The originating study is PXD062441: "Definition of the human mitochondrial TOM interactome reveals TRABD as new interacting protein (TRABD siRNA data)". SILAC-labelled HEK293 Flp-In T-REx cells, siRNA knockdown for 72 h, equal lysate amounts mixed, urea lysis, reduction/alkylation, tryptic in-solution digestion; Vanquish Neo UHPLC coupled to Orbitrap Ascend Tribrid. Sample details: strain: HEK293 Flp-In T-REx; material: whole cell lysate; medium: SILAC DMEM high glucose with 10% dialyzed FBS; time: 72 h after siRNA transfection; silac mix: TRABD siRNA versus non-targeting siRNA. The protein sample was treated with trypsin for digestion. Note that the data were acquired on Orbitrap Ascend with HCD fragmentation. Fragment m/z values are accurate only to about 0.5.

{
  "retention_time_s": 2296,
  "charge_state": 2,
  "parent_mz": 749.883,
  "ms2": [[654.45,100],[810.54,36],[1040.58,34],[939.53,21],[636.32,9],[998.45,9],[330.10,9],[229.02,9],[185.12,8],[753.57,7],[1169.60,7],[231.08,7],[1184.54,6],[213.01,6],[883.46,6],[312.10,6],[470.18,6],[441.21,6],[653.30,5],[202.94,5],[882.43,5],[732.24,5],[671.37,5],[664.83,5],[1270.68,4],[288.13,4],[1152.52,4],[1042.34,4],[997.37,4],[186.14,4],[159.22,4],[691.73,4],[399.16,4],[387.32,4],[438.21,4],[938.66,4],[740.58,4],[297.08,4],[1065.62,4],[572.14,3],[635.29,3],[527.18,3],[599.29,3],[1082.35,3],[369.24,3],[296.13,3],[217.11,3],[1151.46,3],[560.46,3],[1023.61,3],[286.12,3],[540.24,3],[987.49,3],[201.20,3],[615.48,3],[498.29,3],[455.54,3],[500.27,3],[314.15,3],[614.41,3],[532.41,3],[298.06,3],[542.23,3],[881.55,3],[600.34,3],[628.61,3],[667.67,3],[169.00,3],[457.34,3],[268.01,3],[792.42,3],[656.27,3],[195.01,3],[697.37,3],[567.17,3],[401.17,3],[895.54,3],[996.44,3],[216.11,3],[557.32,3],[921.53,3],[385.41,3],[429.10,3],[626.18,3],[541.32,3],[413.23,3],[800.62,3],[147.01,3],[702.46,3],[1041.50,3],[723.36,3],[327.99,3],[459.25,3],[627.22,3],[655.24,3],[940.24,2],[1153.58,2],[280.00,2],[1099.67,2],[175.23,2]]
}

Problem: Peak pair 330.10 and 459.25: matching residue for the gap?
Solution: The residue mass of glutamate (E) is 129.04, which matches the gap of 129.15.

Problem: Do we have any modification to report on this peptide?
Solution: Yes: a heavy SILAC label on R14.

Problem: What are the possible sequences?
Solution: LDTETEGVPSTAIR[Label:13C(6)15N(4)] [confident]

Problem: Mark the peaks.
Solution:
  185.12 y1
  369.24 y3
  557.32 y5
  654.45 y6
  753.57 y7
  810.54 y8
  939.53 y9
  1040.58 y10
  1169.60 y11
  1270.68 y12
  229.02 b2
  330.10 b3
  459.25 b4
  921.53 y9-18
  312.10 b3-18
  441.21 b4-18
  542.23 b5-18
  671.37 b6-18
  201.20 a2
  636.32 y6-18 or y12^2+
  1041.50 y10 isotope

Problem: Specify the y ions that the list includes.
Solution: y1, y3, y5, y6, y7, y8, y9, y10, y11 and y12.

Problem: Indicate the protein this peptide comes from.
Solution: Cyclin-dependent kinase 2 (CDK2, P24941), residues 37 to 50.

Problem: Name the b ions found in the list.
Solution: b2, b3 and b4.

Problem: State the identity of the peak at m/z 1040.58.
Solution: m/z 1040.58 is identified as y10, representing the last 10 residues (TEGVPSTAIR), charge 1+.